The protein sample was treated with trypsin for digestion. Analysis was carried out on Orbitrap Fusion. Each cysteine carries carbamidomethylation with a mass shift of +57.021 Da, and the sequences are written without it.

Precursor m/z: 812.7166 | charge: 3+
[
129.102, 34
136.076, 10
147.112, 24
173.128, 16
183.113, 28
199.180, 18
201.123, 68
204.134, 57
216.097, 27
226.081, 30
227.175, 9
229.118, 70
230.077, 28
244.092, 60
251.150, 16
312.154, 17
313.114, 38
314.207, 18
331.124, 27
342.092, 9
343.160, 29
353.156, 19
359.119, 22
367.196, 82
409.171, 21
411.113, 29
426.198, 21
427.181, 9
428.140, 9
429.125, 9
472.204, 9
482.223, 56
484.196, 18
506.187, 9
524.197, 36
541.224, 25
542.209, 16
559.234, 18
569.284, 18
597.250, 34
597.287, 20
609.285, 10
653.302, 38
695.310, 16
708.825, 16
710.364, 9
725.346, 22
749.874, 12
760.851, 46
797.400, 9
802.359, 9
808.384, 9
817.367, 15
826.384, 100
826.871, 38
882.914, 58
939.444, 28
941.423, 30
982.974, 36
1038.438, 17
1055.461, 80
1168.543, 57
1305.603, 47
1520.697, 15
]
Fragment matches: y_1 (147.11), y_2 (204.13), y_3 (367.20), y_4 (482.22), y_5 (597.25), y_6 (725.35), y_8 (941.42), y_9 (1055.46), y_10 (1168.54), y_11 (1305.60), y_11^2 (653.30), y_13 (1520.70), y_13^2 (760.85), y_15^2 (882.91), y_17^2 (982.97), b_2 (229.12), b_3 (343.16), b_4 (472.20), b_5 (559.23), y_1-H2O (129.10), y_7-H2O (808.38), y_9-NH3 (1038.44), y_12-NH3^2 (708.83), y_14-H2O^2 (817.37), b_5-H2O (541.22), b_5-NH3 (542.21), a_2 (201.12), internal LI-CO (199.18), internal SQ (216.10), internal NE-H2O (226.08), internal LI (227.18), internal DN (230.08), internal NE (244.09), internal HL (251.15), internal NES-H2O (313.11), internal SLI (314.21), internal NES (331.12), internal SQH (353.16), internal DNE (359.12), internal MSQH (484.20), imm(Y) (136.08)
Putative peptide: LDNESLIMSQHLNDTKDDYGK
Confidence: confident
Mods: none; Calculated mass: 2435.1275 Da; Explained intensity: 74%; Bond coverage: 16 of 20; Measured neutral mass: 2435.128 Da